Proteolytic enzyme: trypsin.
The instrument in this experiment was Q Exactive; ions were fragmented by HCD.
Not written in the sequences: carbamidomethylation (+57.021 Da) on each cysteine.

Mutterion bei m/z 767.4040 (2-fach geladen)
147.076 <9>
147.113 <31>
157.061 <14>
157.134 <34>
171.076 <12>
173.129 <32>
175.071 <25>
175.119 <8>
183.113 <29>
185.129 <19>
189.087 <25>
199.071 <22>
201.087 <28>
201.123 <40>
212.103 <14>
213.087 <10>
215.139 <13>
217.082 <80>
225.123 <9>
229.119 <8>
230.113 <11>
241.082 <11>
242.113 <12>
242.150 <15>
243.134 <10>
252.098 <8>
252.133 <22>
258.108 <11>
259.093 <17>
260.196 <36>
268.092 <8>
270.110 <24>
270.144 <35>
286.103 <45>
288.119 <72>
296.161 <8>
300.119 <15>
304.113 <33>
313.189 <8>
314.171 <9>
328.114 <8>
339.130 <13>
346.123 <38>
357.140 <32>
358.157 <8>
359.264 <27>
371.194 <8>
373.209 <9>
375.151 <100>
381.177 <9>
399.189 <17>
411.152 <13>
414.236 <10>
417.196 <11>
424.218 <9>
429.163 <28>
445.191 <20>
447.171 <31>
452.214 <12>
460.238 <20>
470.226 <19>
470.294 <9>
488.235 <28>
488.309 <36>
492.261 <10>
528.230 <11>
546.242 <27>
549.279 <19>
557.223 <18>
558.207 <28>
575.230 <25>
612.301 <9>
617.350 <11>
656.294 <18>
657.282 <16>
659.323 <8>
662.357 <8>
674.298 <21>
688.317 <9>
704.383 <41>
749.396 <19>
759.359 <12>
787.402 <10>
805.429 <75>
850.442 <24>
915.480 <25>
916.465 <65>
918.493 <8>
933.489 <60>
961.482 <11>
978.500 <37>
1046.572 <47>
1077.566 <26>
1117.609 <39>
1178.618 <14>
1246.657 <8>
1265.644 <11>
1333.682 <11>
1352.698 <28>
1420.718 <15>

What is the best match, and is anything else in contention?
ISSEAIQTSEEVIK (99%)

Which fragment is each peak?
{"y(1)": 147.113, "a(2)": 173.129, "b(2)-H2O": 183.113, "b(2)": 201.123, "y(2)": 260.196, "int. SEA-H2O": 270.110, "b(3)-H2O": 270.144, "int. SSE-H2O": 286.103, "int. SEA": 288.119, "int. EAI-H2O": 296.161, "int. SSE": 304.113, "int. AIQ": 313.189, "int. EAI": 314.171, "int. SEE-H2O": 328.114, "int. SEE": 346.123, "y(3)": 359.264, "int. SSEA": 375.151, "b(4)-H2O": 399.189, "int. AIQT": 414.236, "b(4)": 417.196, "int. SEEV": 445.191, "int. TSEE": 447.171, "a(5)": 460.238, "b(5)-H2O": 470.226, "y(4)-H2O": 470.294, "b(5)": 488.235, "y(4)": 488.309, "y(5)": 617.350, "y(6)": 704.383, "y(7)": 805.429, "y(8)-H2O": 915.480, "y(8)-NH3": 916.465, "y(8)": 933.489, "y(9)": 1046.572, "y(10)": 1117.609, "y(11)": 1246.657, "y(12)": 1333.682, "y(13)": 1420.718}